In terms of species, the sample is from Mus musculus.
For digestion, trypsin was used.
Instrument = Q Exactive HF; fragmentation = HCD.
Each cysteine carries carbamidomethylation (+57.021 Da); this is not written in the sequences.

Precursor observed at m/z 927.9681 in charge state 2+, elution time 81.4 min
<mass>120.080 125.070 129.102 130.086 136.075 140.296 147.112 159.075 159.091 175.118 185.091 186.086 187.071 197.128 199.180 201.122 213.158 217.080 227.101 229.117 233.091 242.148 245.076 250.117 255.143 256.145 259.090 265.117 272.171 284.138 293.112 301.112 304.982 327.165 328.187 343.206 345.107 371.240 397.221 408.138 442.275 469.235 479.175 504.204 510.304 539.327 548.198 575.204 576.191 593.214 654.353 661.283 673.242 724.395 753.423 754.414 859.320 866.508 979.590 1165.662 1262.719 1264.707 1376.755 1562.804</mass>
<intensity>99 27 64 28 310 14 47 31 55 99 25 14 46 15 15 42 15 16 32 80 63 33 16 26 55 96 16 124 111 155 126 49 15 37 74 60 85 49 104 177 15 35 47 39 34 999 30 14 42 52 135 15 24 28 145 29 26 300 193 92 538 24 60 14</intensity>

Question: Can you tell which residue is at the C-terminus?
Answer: It is arginine (R).

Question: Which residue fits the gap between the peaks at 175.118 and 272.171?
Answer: A residue mass of 97.053, that of proline (P), matches the observed gap of 97.053.

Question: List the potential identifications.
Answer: YEDANPWLLVDPVAPR
Posterior probability: 99%

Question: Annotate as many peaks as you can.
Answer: 136.075 -> Imm-Y; 159.075 -> int. DA-28; 159.091 -> Imm-W; 175.118 -> y1; 186.086 -> int. AN; 187.071 -> int. DA; 197.128 -> int. PV; 213.158 -> int. LV; 217.080 -> int. ED-28; 245.076 -> int. ED; 255.143 -> y2-17; 256.145 -> int. PW-28; 265.117 -> a2; 272.171 -> y2; 284.138 -> int. PW; 293.112 -> b2; 301.112 -> int. DAN; 328.187 -> int. LVD; 343.206 -> y3; 397.221 -> int. PWL; 408.138 -> b3; 442.275 -> y4; 479.175 -> b4; 510.304 -> int. PWLL; 539.327 -> y5; 575.204 -> b5-18; 576.191 -> b5-17; 593.214 -> b5; 654.353 -> y6; 673.242 -> b6-17; 724.395 -> y13^2+; 753.423 -> y7; 859.320 -> b7-17; 866.508 -> y8; 979.590 -> y9; 1165.662 -> y10; 1262.719 -> y11; 1376.755 -> y12

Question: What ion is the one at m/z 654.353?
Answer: m/z 654.353 is labelled y6, which refers to the last 6 residues (DPVAPR), charge 1+.

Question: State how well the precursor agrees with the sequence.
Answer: From the calculated m/z, 927.9729, an error of -5.1 ppm follows.